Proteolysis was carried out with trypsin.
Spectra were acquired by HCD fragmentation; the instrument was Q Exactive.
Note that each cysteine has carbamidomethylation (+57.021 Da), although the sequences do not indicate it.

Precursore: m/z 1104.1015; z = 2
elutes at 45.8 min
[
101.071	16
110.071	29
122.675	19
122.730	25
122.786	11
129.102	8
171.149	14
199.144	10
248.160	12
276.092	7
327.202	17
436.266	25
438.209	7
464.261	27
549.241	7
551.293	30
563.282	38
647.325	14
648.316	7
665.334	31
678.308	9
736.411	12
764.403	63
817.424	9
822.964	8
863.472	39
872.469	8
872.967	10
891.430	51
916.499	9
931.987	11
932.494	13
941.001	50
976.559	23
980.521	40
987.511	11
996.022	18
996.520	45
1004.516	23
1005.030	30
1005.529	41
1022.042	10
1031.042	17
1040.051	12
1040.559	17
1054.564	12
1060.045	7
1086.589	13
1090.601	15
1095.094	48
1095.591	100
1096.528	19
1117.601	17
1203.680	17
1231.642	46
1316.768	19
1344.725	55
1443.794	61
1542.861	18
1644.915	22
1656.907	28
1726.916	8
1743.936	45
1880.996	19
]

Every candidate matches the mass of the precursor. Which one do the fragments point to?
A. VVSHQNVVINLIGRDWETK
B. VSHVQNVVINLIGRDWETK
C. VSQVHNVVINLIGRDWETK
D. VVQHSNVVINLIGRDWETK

Candidate D, VVQHSNVVINLIGRDWETK. Compare the matched b and y ions: 26 for A, 24 for B, 24 for C and 32 for D.

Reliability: near certain
Matched peaks: 1095.591: parent-NH3^2; 764.403: b7; 1443.794: y12; 1344.725: y11; 891.430: y7; 941.001: y16^2; 1095.094: parent-H2O^2; 1231.642: y10; 996.520: y17-NH3^2; 1743.936: y15; 1005.529: y17^2 M+1; 980.521: b17^2; 863.472: b8; 563.282: y4; 665.334: b6; 1005.030: y17^2; 551.293: b5; 110.071: imm H; 1656.907: y14; 464.261: b4; 436.266: a4; 1004.516: y8; 976.559: b9; 1644.915: b15; 1880.996: y16; 1316.768: b12; 996.022: y17-H2O^2; 1542.861: y13; 1117.601: y9; 1031.042: b18^2; 327.202: b3; 1203.680: b11; 101.071: imm Q; 1090.601: b10; 647.325: b6-H2O; 171.149: a2; 932.494: y16-NH3^2; 736.411: a7; 248.160: y2; 1054.564: y18^2; 931.987: y16-H2O^2; 1022.042: b18-H2O^2; 872.967: y15^2 M+1; 199.144: b2; 678.308: y5; 1726.916: y15-NH3; 822.964: b15^2; 129.102: y1-H2O; 872.469: y15^2; 438.209: int. HSNV